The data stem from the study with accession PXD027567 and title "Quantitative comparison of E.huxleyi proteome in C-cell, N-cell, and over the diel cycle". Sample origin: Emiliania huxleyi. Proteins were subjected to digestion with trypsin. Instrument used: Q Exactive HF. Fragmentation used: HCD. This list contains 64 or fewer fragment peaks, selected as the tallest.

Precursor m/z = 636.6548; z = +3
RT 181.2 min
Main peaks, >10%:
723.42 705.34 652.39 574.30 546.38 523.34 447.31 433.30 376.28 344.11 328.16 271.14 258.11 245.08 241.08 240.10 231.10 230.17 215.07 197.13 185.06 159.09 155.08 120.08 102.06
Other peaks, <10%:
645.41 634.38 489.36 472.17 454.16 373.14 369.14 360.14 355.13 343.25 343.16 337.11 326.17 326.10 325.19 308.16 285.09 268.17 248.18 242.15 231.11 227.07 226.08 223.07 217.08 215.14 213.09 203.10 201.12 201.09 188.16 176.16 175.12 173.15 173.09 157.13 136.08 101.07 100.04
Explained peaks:
376.28  y1
523.34  y2
652.39  y3
723.42  y4
100.04  b1
215.07  b2
344.11  b3
472.17  b4
634.38  y3-H2O
326.10  b3-H2O
454.16  b4-H2O
355.13  int(DEQ-H2O)
360.14  int(TEE)
373.14  int(DEQ)
101.07  imm. Q
102.06  imm. E
120.08  imm. F
230.17  cleaved tag
Rank 1: [Acetyl]-GDEQLTEEQIAEFK[TMT6plex]
Match confidence: 0.99
Elemental formula: C80[13C]4H131N18[15N]O31
Precursor mass error: +3.3 ppm
Explained intensity: 47%
Bond coverage: 8 of 13
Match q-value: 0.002
Measured neutral mass: 1906.943 Da
Residues the ladder does not order: L5-I10